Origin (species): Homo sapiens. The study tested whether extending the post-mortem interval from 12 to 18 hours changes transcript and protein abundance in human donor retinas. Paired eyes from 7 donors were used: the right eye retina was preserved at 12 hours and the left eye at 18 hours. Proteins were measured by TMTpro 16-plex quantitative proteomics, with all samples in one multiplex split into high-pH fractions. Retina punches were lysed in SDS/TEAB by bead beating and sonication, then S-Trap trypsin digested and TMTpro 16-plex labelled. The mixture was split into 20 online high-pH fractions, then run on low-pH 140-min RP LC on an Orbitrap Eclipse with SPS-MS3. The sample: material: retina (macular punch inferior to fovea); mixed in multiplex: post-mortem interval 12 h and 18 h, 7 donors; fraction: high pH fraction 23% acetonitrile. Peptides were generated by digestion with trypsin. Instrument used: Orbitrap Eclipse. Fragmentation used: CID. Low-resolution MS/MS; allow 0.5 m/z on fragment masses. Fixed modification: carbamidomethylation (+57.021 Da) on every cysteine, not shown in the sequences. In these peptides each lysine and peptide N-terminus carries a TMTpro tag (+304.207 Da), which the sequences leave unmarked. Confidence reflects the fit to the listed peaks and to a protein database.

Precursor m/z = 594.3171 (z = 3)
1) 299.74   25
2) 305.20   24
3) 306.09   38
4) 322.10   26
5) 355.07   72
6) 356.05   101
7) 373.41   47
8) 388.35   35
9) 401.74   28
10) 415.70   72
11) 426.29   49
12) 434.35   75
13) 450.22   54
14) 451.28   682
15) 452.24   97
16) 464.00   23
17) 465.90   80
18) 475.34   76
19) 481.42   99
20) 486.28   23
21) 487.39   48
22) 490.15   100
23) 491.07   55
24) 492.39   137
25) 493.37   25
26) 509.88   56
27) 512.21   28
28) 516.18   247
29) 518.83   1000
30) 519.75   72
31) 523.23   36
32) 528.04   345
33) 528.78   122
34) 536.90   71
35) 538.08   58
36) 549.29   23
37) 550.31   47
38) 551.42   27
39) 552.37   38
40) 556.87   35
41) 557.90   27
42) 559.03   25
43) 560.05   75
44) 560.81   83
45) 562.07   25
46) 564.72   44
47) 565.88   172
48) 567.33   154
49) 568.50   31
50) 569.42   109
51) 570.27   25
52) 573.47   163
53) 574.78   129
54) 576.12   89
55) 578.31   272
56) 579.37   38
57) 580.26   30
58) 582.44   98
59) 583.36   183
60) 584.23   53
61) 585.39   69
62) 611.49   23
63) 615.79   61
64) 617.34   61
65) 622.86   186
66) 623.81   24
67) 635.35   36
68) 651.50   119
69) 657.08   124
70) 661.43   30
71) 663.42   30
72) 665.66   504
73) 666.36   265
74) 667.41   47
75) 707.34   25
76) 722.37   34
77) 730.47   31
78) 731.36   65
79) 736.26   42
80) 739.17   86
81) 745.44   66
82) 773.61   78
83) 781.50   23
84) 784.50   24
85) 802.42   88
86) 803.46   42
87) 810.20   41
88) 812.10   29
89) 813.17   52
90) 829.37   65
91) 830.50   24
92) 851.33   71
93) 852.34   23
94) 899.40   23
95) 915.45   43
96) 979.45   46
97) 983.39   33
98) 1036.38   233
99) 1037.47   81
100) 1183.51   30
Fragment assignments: 451.28 (y_1); 452.24 (y_1+i); 481.42 (b_6-H2O^2); 490.15 (b_6^2); 518.83 (b_7^2); 583.36 (b_8-H2O^2); 635.35 (b_3); 657.08 (b_9-H2O^2); 665.66 (b_9^2); 736.26 (b_4); 745.44 (y_3); 802.42 (y_4); 803.46 (y_4+i); 851.33 (b_5); 852.34 (b_5+i); 979.45 (b_6); 1036.38 (b_7); 1037.47 (b_7+i); 1183.51 (b_8)
Ranked matches: {"ESNTDQGFFK": "99%"}
Modifications: only the fixed ones
Chemical formula: C67[13C]14H123N15[15N]4O25
Matched intensity: 39%
Bonds covered: 7 of 9
Protein match: Chromobox protein homolog 8 (CBX8, Q9HC52)
Location: 377-386
Observed mass: 1779.929 Da
Residues the ladder does not order: E1-N3